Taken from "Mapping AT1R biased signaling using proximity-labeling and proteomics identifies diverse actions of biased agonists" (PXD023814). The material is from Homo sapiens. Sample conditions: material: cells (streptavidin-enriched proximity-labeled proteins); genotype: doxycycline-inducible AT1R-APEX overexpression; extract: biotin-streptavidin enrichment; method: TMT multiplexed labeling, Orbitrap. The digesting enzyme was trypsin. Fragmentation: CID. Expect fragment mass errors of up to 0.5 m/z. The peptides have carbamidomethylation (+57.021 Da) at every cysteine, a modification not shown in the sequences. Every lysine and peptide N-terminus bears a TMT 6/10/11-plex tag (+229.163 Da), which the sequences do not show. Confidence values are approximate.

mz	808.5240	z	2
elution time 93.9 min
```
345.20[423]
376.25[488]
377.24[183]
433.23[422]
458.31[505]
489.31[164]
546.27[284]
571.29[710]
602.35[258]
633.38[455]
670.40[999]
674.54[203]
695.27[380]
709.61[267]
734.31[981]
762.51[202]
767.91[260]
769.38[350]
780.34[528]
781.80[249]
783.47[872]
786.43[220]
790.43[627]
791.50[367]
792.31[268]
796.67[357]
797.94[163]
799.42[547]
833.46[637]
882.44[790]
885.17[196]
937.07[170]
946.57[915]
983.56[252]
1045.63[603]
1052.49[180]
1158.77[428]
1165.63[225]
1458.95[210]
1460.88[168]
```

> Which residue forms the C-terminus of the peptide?
K = lysine.

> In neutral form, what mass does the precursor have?
1615.033 Da, from (m/z − 1.00728) × 2.

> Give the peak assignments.
376.25  y1
433.23  y2
546.27  y3
633.38  y4
734.31  y5
833.46  y6
946.57  y7
1045.63  y8
1158.77  y9
345.20  b1
458.31  b2
571.29  b3
670.40  b4
783.47  b5
882.44  b6
983.56  b7
1052.49  b8-18
1165.63  b9-18
799.42  parent-18^2+

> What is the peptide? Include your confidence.
DIIVLVTSLGK, confident, 99%